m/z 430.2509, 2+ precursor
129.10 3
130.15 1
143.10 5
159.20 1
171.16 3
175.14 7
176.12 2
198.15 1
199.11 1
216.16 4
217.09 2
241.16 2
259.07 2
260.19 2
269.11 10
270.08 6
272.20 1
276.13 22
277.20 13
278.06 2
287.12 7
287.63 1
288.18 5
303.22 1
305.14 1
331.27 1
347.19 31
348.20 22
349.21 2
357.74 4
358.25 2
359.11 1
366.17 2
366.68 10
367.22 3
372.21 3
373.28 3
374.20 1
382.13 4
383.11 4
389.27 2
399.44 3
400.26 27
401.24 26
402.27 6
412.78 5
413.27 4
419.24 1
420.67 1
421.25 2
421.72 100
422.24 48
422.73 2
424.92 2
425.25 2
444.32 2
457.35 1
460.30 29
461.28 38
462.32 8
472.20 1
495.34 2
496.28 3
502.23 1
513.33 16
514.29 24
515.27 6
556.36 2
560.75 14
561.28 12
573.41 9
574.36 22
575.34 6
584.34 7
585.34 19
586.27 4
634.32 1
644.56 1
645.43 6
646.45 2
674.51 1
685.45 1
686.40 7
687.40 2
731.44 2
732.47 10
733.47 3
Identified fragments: 175.14 = y1+, 276.13 = y2+, 347.19 = y3+, 460.30 = y4+, 573.41 = y5+, 366.68 = y7++, 129.10 = b2+, 216.16 = b3+, 287.12 = b4+, 400.26 = b5+, 513.33 = b6+, 584.34 = b7+, 269.11 = b4-H2O+, 382.13 = b5-H2O+, 495.34 = b6-H2O+, 372.21 = a5+, 421.72 = precursor-H2O++
Possible peptides:
1. GASALIATR	0.99
Formula: C36H66N12O12 | Calculated mass: 858.4923 Da | Error: -5.9 ppm | Bond coverage: 7 of 8 | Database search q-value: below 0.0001 | Source protein: HP domain-containing protein (AB1Y20_017897, A0AB34JQ23) | Location: 466-474 | Measured neutral mass: 858.487 Da

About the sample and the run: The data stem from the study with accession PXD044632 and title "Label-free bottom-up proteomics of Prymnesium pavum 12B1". Organism of origin: Prymnesium parvum. Recorded for this sample: strain: 12B1; material: lyophilized cell pellet; extract: tryptic peptides (urea/SDS lysate). The peptides come from proteins digested with trypsin. Fragment spectra were generated by CID and measured on Orbitrap Fusion. MS2 resolution: low (0.5 m/z tolerance).